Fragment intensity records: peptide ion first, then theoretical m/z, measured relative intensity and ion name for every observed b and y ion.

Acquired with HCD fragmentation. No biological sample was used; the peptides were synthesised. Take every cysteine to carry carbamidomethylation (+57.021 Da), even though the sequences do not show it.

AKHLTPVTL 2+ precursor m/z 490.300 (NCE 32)
132.10, 35 "y1"
200.14, 7 "b2"
233.15, 100 "y2"
324.70, 11 "b6 2+"
337.20, 7 "b3"
374.23, 12 "b7 2+"
424.75, 6 "b8 2+"
429.27, 9 "y4"
450.28, 16 "b4"
530.32, 6 "y5"
551.33, 36 "b5"
648.38, 4 "b6"
747.45, 32 "b7"
848.50, 7 "b8"

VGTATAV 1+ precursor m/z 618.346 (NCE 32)
157.10, 4 "b2"
189.12, 19 "y2"
258.14, 34 "b3"
290.17, 40 "y3"
329.18, 55 "b4"
361.21, 19 "y4"
430.23, 55 "b5"
462.26, 9 "y5"
501.27, 100 "b6"
519.28, 13 "y6"

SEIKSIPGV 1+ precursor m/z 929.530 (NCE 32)
217.08, 57 "b2"
272.16, 29 "y3"
330.17, 35 "b3"
385.24, 8 "y4"
458.26, 30 "b4"
545.29, 100 "b5"
600.37, 10 "y6"
658.38, 56 "b6"
713.46, 3 "y7"
755.43, 3 "b7"

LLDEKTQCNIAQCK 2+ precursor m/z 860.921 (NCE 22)
147.11, 4 "y1"
307.14, 28 "y2"
435.20, 29 "y3"
471.24, 19 "b4"
506.24, 53 "y4"
599.34, 34 "b5"
625.80, 26 "y10 2+"
690.32, 100 "y11 2+"
700.39, 18 "b6"
707.85, 5 "b12 2+"
733.37, 10 "y6"
747.84, 76 "y12 2+"
787.87, 14 "b13 2+"
804.38, 9 "y13 2+"
828.45, 24 "b7"
893.40, 31 "y7"
988.48, 9 "b8"
1021.46, 8 "y8"
1122.50, 65 "y9"
1215.60, 34 "b10"
1286.64, 21 "b11"
1414.70, 16 "b12"

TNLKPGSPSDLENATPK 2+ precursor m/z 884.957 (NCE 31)
147.11, 4 "y1"
216.10, 100 "b2"
244.17, 28 "y2"
329.18, 27 "b3"
345.21, 4 "y3"
457.28, 2 "b4"
499.25, 1 "b10 2+"
530.29, 6 "y5"
554.33, 2 "b5"
656.82, 4 "y13 2+"
659.34, 3 "y6"
698.38, 2 "b7"
712.85, 3 "b14 2+"
720.87, 9 "y14 2+"
772.42, 6 "y7"
997.49, 2 "b10"
1071.53, 11 "y10"
1158.56, 2 "y11"
1215.59, 4 "y12"
1239.62, 2 "b12"
1312.64, 76 "y13"
1440.73, 2 "y14"
1525.75, 3 "b15"

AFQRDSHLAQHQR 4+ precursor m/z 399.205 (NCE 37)
175.12, 47 "y1"
219.11, 4 "b2"
220.62, 18 "y3 2+"
297.16, 7 "y7 3+"
303.18, 55 "y2"
320.17, 13 "y5 2+"
376.71, 8 "y6 2+"
421.70, 12 "b7 2+"
440.24, 57 "y3"
445.24, 2 "y7 2+"
459.24, 7 "y11 3+"
478.24, 7 "b8 2+"
503.27, 3 "b4"
508.26, 3 "y12 3+"
568.30, 46 "y4"
618.30, 16 "b5"
639.33, 100 "y5"
705.33, 10 "b6"
752.42, 37 "y6"
842.39, 9 "b7"
955.47, 2 "b8"

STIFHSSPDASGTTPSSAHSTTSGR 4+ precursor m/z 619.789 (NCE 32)
175.12, 1 "y1"
189.09, 9 "b2"
232.14, 1 "y2"
302.17, 2 "b3"
319.17, 2 "y3"
363.18, 7 "y11 3+"
373.18, 6 "y7 2+"
396.86, 2 "y12 3+"
408.70, 1 "y8 2+"
420.22, 4 "y4"
452.22, 7 "y9 2+"
486.72, 8 "b9 2+"
495.73, 11 "y10 2+"
521.27, 7 "y5"
522.24, 5 "b10 2+"
544.26, 100 "y11 2+"
565.76, 2 "b11 2+"
572.93, 2 "y18 3+"
586.30, 7 "b5"
594.27, 1 "b12 2+"
594.78, 26 "y12 2+"
608.30, 21 "y6"
645.31, 7 "y13 2+"
673.33, 5 "b6"
673.82, 17 "y14 2+"
686.31, 4 "b21 3+"
717.33, 10 "y15 2+"
743.84, 3 "b15 2+"
745.36, 15 "y7"
752.85, 3 "y16 2+"
760.36, 10 "b7"
816.40, 5 "y8"
858.89, 1 "y18 2+"
903.43, 5 "y9"
972.44, 12 "b9"
990.46, 5 "y10"
1043.48, 7 "b10"
1087.51, 16 "y11"
1130.51, 1 "b11"
1187.53, 1 "b12"
1188.56, 2 "y12"

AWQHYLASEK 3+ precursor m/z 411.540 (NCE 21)
147.11, 13 "y1"
217.62, 2 "y4 2+"
258.12, 48 "b2"
262.12, 4 "b4 2+"
276.16, 2 "y2"
343.66, 4 "b5 2+"
355.69, 4 "y6 2+"
363.19, 13 "y3"
400.20, 4 "b6 2+"
424.22, 26 "y7 2+"
434.22, 39 "y4"
488.25, 72 "y8 2+"
523.24, 7 "b4"
543.75, 2 "b9 2+"
547.31, 19 "y5"
581.29, 100 "y9 2+"
686.30, 4 "b5"
710.37, 26 "y6"
799.39, 4 "b6"
847.43, 15 "y7"
975.49, 4 "y8"

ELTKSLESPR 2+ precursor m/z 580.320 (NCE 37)
175.12, 38 "y1"
243.13, 9 "b2"
272.17, 8 "y2"
359.20, 21 "y3"
408.73, 12 "y7 2+"
459.26, 8 "y8 2+"
488.25, 17 "y4"
559.31, 17 "b5"
601.33, 25 "y5"
688.36, 100 "y6"
816.46, 39 "y7"
917.51, 30 "y8"

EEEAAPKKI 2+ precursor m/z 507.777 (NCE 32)
132.10, 13 "y1"
243.18, 9 "y4 2+"
259.09, 39 "b2"
260.20, 46 "y2"
278.69, 2 "y5 2+"
314.21, 7 "y6 2+"
378.73, 10 "y7 2+"
388.14, 11 "b3"
388.29, 11 "y3"
442.23, 13 "b8 2+"
443.26, 5 "y8 2+"
459.17, 6 "b4"
485.34, 100 "y4"
556.38, 44 "y5"
627.42, 41 "y6"
756.46, 45 "y7"
883.45, 22 "b8"
885.50, 5 "y8"

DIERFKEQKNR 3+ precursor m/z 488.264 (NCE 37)
175.12, 100 "y1"
417.26, 10 "y3"
545.32, 20 "y4"
553.31, 10 "y8 2+"
617.84, 40 "y9 2+"
674.36, 10 "y5"

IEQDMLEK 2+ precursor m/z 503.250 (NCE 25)
147.11, 8 "y1"
243.13, 54 "b2"
276.16, 7 "y2"
371.19, 4 "b3"
382.19, 5 "y6 2+"
389.24, 6 "y3"
446.71, 5 "y7 2+"
520.28, 6 "y4"
617.26, 3 "b5"
635.31, 18 "y5"
763.37, 100 "y6"
892.41, 61 "y7"

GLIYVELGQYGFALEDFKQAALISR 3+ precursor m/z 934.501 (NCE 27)
171.11, 5 "b2"
175.12, 2 "y1"
262.15, 6 "y2"
284.20, 36 "b3"
375.24, 4 "y3"
447.26, 17 "b4"
488.32, 4 "y4"
517.31, 2 "y9 2+"
546.33, 14 "b5"
559.36, 3 "y5"
574.82, 2 "y10 2+"
630.39, 4 "y6"
639.35, 2 "y11 2+"
675.37, 19 "b6"
695.89, 3 "y12 2+"
731.41, 5 "y13 2+"
758.45, 6 "y7"
788.46, 9 "b7"
804.94, 4 "y14 2+"
833.45, 19 "y15 2+"
845.48, 2 "b8"
886.55, 3 "y8"
914.98, 25 "y16 2+"
973.54, 2 "b9"
979.01, 14 "y17 2+"
1007.52, 100 "y18 2+"
1033.62, 9 "y9"
1064.07, 40 "y19 2+"
1128.59, 62 "y20 2+"
1136.60, 1 "b10"
1148.64, 7 "y10"
1178.12, 36 "y21 2+"
1259.65, 28 "y22 2+"
1277.68, 8 "y11"
1316.19, 2 "y23 2+"
1390.77, 7 "y12"
1461.81, 6 "y13"
1608.87, 1 "y14"
1665.90, 3 "y15"
1828.96, 1 "y16"

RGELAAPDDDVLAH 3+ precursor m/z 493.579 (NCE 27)
156.08, 14 "y1"
227.11, 7 "y2"
264.15, 4 "b5 2+"
299.67, 1 "b6 2+"
340.20, 6 "y3"
343.17, 3 "b3"
439.27, 4 "y4"
441.20, 100 "y8 2+"
456.26, 12 "b4"
476.72, 7 "y9 2+"
527.29, 51 "b5"
554.29, 4 "y5"
598.33, 76 "b6"
669.32, 9 "y6"
784.35, 16 "y7"
810.41, 1 "b8"
881.40, 24 "y8"
952.44, 2 "y9"
1040.46, 2 "b10"